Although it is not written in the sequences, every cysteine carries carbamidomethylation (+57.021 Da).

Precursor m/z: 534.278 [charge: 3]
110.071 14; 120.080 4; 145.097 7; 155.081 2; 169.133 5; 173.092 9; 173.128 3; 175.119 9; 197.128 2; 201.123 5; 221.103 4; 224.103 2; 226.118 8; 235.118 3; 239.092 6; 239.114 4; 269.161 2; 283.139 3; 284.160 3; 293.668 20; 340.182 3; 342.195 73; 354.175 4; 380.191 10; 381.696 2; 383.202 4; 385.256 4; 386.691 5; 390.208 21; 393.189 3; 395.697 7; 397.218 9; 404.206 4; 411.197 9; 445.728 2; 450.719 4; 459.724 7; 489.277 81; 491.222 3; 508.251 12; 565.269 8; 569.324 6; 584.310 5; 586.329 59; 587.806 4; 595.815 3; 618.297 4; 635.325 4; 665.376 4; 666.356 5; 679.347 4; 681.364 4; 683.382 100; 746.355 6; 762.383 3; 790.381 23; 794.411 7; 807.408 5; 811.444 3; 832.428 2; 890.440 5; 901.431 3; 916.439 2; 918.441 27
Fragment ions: immonium H = 110.071; a2 = 145.097; b2-H2O = 155.081; internal PV-CO = 169.133; b2 = 173.092; y1 = 175.119; internal PV = 197.128; internal TH-H2O = 221.103; internal PQ = 226.118; internal HP = 235.118; internal TH = 239.114; b6²⁺ = 283.139; y6²⁺ = 293.668; y7²⁺ = 342.195; internal PQQ = 354.175; internal PGPQ = 380.191; a4 = 383.202; b8-H2O²⁺ = 386.691; y4 = 390.208; b4-H2O = 393.189; b8²⁺ = 395.697; y8-H2O²⁺ = 397.218; b4 = 411.197; b9-H2O²⁺ = 450.719; b9²⁺ = 459.724; y5 = 489.277; b5 = 508.251; b6 = 565.269; y6 = 586.329; y12²⁺ = 595.815; y7-H2O = 665.376; y7-NH3 = 666.356; y7 = 683.382; a8 = 762.383; b8 = 790.381; y8-NH3 = 794.411; y8 = 811.444; a9 = 890.440; b9 = 918.441
Proposed peptide: ATTHPGPQQPPVGASR
Certainty: near certain
Theoretical neutral mass: 1599.8118 Da; Share of listed intensity explained: 87%; Measured neutral mass: 1599.812 Da

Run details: Sample origin: Homo sapiens. Fragmentation technique: HCD.